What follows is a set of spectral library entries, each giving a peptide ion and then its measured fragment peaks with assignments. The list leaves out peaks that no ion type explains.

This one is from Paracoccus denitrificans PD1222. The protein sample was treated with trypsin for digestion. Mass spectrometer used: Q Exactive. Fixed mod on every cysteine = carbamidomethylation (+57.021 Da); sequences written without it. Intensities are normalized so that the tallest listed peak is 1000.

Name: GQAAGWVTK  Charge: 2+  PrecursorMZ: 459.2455
72.082 (Intensität 40) imm(V)
74.061 (Intensität 23) imm(T)
84.045 (Intensität 46) imm(Q-NH3)
84.082 (Intensität 35) imm(K-NH3)
101.071 (Intensität 14) imm(Q)
115.087 (Intensität 40) int AA-CO
129.066 (Intensität 224) int AG
129.102 (Intensität 80) y1-H2O
130.086 (Intensität 34) y1-NH3
143.082 (Intensität 32) int AA
147.113 (Intensität 90) y1
158.093 (Intensität 115) a2
159.091 (Intensität 84) imm(W)
169.061 (Intensität 576) b2-NH3
186.088 (Intensität 1000) b2
201.123 (Intensität 29) int VT
230.151 (Intensität 39) y2-H2O
240.098 (Intensität 60) b3-NH3
244.109 (Intensität 57) int GW
248.161 (Intensität 200) y2
257.125 (Intensität 147) b3
315.145 (Intensität 64) int AGW
343.176 (Intensität 13) int GWV
347.229 (Intensität 149) y3
386.181 (Intensität 81) int AAGW
414.216 (Intensität 34) int AGWV
421.728 (Intensität 53) y8-H2O²⁺
533.306 (Intensität 33) y4
590.330 (Intensität 190) y5
661.368 (Intensität 238) y6
732.407 (Intensität 455) y7
ID confidence: 99%